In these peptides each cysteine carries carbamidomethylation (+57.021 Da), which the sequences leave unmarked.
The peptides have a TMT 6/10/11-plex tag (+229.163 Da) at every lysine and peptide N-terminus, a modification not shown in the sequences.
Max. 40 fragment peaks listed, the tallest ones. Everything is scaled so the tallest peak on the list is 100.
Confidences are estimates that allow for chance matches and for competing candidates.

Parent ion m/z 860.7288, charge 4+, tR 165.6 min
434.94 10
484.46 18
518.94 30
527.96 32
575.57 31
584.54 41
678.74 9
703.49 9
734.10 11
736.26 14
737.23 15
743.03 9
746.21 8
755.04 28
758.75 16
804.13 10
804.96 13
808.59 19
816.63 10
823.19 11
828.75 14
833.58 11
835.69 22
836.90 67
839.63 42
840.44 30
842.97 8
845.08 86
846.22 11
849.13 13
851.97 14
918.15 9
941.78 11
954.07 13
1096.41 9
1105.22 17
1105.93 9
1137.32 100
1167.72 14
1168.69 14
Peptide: KPALVSIPEDVVQAEAGGM(ox)HTVCLSK
Confidence: fairly high
Mods: oxidation on M19; Calculated monoisotopic mass: 3438.8823 Da; Mass error: +1.1 ppm; Share of listed intensity explained: 35%; Bond coverage: 8 of 25; Source protein: Regulator of chromosome condensation (RCC1, P18754); Position in protein: 59-84; Species: Homo sapiens; Precursor neutral mass: 3438.886 Da
Fragment assignments:
434.94 10 b4^2+
484.46 18 b5^2+
518.94 30 unassigned
527.96 32 b6^2+
575.57 31 unassigned
584.54 41 b7^2+
678.74 9 unassigned
703.49 9 y11^2+
734.10 11 unassigned
736.26 14 y4
737.23 15 unassigned
743.03 9 unassigned
746.21 8 unassigned
755.04 28 b10^2+
758.75 16 unassigned
804.13 10 unassigned
804.96 13 unassigned
808.59 19 unassigned
816.63 10 unassigned
823.19 11 unassigned
828.75 14 unassigned
833.58 11 unassigned
835.69 22 b20^3+ or y5
836.90 67 unassigned
839.63 42 unassigned
840.44 30 unassigned
842.97 8 unassigned
845.08 86 unassigned
846.22 11 unassigned
849.13 13 unassigned
851.97 14 unassigned
918.15 9 b13^2+
941.78 11 unassigned
954.07 13 unassigned
1096.41 9 unassigned
1105.22 17 unassigned
1105.93 9 unassigned
1137.32 100 y19^2+
1167.72 14 b7
1168.69 14 unassigned

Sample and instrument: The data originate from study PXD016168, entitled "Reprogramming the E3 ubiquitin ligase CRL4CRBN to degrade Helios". Species of origin: Homo sapiens. The sample: run type: fraction series; strain: Jurkat; material: cells; health: T-cell acute lymphoblastic leukemia cell line; time: 4 hours; tmt channels: vehicle (DMSO) x3, ALV1 1 µM, ALV2 1 µM; fraction: 4. Digestion of the proteins employed trypsin. Fragmentation: CID; instrument: Orbitrap Fusion Lumos. MS2 resolution: low (0.5 m/z tolerance).